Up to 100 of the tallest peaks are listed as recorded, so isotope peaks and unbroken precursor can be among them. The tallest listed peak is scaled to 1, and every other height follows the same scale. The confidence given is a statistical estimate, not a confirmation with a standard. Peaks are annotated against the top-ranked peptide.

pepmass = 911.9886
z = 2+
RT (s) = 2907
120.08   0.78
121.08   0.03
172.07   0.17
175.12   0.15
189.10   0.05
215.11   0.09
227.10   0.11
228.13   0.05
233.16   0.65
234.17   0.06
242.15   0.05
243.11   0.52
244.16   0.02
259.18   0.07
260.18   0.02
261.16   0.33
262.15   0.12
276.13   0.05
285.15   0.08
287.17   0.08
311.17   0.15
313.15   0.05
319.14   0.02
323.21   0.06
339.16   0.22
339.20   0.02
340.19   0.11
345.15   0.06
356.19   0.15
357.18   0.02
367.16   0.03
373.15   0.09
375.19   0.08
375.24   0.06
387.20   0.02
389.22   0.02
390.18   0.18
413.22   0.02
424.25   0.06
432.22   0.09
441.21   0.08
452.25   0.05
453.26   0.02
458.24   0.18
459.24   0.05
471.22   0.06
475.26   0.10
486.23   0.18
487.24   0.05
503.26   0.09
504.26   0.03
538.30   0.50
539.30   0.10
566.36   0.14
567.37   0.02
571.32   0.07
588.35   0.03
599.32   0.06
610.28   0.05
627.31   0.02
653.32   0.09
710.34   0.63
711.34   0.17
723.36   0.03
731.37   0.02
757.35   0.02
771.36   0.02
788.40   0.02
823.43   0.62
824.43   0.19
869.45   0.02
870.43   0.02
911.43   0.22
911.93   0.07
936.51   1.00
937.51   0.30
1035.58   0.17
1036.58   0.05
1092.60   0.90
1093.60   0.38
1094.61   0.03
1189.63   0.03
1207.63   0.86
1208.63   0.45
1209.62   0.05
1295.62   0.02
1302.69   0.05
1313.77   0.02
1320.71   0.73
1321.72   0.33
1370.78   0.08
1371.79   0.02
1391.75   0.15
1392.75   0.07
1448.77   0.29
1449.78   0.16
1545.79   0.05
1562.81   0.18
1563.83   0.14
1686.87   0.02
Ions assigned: 175.12 (y1); 262.15 (y2); 375.24 (y3); 538.30 (y4); 653.32 (y5); 710.34 (y6); 823.43 (y7); 936.51 (y8); 1035.58 (y9); 1092.60 (y10); 1207.63 (y11); 1320.71 (y12); 1391.75 (y13); 1448.77 (y14); 1562.81 (y15); 261.16 (b2); 432.22 (b4); 503.26 (b5); 731.37 (b7); 788.40 (b8); 1189.63 (y11-H2O); 1302.69 (y12-H2O); 1545.79 (y15-NH3); 486.23 (b5-NH3); 599.32 (b6-NH3); 771.36 (b8-NH3); 869.45 (b9-H2O); 870.43 (b9-NH3); 233.16 (a2); 475.26 (a5); 172.07 (int. NG); 228.13 (int. LN); 242.15 (int. GAL); 243.11 (int. NGA); 285.15 (int. LNG); 356.19 (int. LNGA); 120.08 (imm(F)); 121.08 (imm(F) isotope); 234.17 (a2 isotope); 487.24 (b5-NH3 isotope); 504.26 (b5 isotope); 539.30 (y4 isotope); 711.34 (y6 isotope); 824.43 (y7 isotope); 937.51 (y8 isotope); 1036.58 (y9 isotope); 1093.60 (y10 isotope); 1094.61 (y10 2nd isotope); 1208.63 (y11 isotope); 1321.72 (y12 isotope); 1392.75 (y13 isotope); 1449.78 (y14 isotope)
Putative peptide: FLNGALDGVILGDYLSR
Reliability: 99%
Mods: none; Theoretical neutral mass: 1821.9625 Da; Protein match: N-acetylmuramoyl-L-alanine amidase (PGLYRP2, Q96PD5); Residues: 272-288; Organism: Homo sapiens; Observed mass: 1821.963 Da

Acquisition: The biological material was derived from Homo sapiens. Conditions of this sample: material: urine; clinical group: healthy; extract: protein fraction (ultrafiltration retentate, digested); fraction: fraction 3-5; method: LC-MS/MS, Q Exactive. Fragmentation used: HCD.